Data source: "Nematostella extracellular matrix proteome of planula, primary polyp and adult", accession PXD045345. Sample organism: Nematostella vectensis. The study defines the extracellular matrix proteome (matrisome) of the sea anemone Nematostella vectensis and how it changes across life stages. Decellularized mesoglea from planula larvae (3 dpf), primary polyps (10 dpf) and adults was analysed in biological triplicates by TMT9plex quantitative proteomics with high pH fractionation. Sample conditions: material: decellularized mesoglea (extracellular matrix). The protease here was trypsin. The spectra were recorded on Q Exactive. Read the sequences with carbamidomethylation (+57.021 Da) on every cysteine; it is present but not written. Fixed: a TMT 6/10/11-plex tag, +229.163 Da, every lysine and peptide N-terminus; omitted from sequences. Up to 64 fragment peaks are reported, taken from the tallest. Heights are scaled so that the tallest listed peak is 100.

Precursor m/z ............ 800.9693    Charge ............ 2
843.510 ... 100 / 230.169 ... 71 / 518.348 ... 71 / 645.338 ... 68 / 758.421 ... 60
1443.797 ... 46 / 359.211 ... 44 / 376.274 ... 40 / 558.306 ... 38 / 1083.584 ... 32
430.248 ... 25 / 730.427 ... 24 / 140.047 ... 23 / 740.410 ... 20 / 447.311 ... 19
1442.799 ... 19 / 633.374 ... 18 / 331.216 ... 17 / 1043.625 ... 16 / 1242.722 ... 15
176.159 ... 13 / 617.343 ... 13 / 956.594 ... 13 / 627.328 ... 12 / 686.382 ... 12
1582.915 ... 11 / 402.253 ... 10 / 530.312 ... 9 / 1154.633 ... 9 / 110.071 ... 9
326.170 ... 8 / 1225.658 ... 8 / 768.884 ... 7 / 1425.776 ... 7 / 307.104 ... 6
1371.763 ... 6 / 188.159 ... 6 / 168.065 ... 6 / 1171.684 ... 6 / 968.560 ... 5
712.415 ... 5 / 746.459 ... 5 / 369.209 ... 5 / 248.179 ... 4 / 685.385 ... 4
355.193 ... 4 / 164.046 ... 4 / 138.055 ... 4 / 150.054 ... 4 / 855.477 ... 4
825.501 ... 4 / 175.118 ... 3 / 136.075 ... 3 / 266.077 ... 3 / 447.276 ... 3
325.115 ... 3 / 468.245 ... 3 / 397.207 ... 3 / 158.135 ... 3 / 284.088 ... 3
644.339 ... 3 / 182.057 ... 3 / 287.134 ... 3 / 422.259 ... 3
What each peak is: 376.274 (y1); 447.311 (y2); 518.348 (y3); 633.374 (y4); 746.459 (y5); 843.510 (y6); 422.259 (y6(2+)); 956.594 (y7); 1043.625 (y8); 1171.684 (y9); 1242.722 (y10); 359.211 (b1); 430.248 (b2); 558.306 (b3); 645.338 (b4); 758.421 (b5); 855.477 (b6); 968.560 (b7); 1083.584 (b8); 1225.658 (b10); 825.501 (y6-H2O); 627.328 (b4-H2O); 740.410 (b5-H2O); 331.216 (a1); 402.253 (a2); 530.312 (a3); 617.343 (a4); 730.427 (a5); 287.134 (int AQS); 326.170 (int PLD); 397.207 (int PLDA); 468.245 (int PLDAA); 230.169 (tag ion)
Candidate: EAQSLPLDAAK (confident, 99%)
Modifications: only the fixed ones
Monoisotopic mass: 1599.9238 Da
Error: +0.2 ppm
Intensity explained: 77%
Protein match: Suppressor of forked domain-containing protein (NEMVEDRAFT_v1g186287, A7S6G7)
Protein positions: 57-67
Precursor neutral mass: 1599.924 Da
Residues the ladder does not order: none